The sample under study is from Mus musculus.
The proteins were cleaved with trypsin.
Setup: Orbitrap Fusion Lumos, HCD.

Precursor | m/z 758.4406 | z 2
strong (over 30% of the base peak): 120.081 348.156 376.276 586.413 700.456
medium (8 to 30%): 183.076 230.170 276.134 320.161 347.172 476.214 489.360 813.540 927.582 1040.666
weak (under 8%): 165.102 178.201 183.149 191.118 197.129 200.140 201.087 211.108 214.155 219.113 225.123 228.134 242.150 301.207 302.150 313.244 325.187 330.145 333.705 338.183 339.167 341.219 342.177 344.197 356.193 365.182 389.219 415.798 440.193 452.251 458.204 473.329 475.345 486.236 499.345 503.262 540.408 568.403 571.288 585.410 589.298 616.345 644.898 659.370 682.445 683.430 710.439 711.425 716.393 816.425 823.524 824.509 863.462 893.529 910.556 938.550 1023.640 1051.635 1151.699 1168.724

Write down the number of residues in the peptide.
Number of residues: 11.

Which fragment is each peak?
y1 +K[TMT6plex]	376.276
y2 +L	489.360
y3 +P	586.413
y4 +N	700.456
y5 +L	813.540
y6 +N	927.582
y7 +I	1040.666
y8 +Q	1168.724
b2 +[Acetyl]-SA	201.087
b3 +F	348.156
b4 +Q	476.214
b5 +I	589.298
b7 +NL	816.425
y3-H2O	568.403
y4-H2O	682.445
y4-NH3	683.430
y6-NH3	910.556
y7-NH3	1023.640
y8-NH3	1151.699
b2-H2O	183.076
b3-H2O	330.145
b4-H2O	458.204
b5-H2O	571.288
a3	320.161
internal AF-CO	191.118
internal IN-CO	200.140
internal QI-CO	214.155
internal AF	219.113
internal IN	228.134
internal QI	242.150
internal FQ	276.134
internal LNP	325.187
internal INL	341.219
internal NLN	342.177
internal AFQ	347.172
internal QIN	356.193
internal FQI	389.219
internal FQIN	503.262
Imm-F	120.081
intact tag	230.170

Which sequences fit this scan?
[Acetyl]-SAFQINLNPLK[TMT6plex] 99%

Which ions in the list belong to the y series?
y1, y2, y3, y4, y5, y6, y7 and y8.

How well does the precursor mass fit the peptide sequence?
The computed m/z is 758.4403; the error is therefore +0.4 ppm.

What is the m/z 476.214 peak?
Identity of m/z 476.214: b4 - the first 4 residues (SAFQ), charge 1+.

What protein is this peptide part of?
Synaptophysin-like protein 1 (Sypl1, O09117), residues 20 to 30.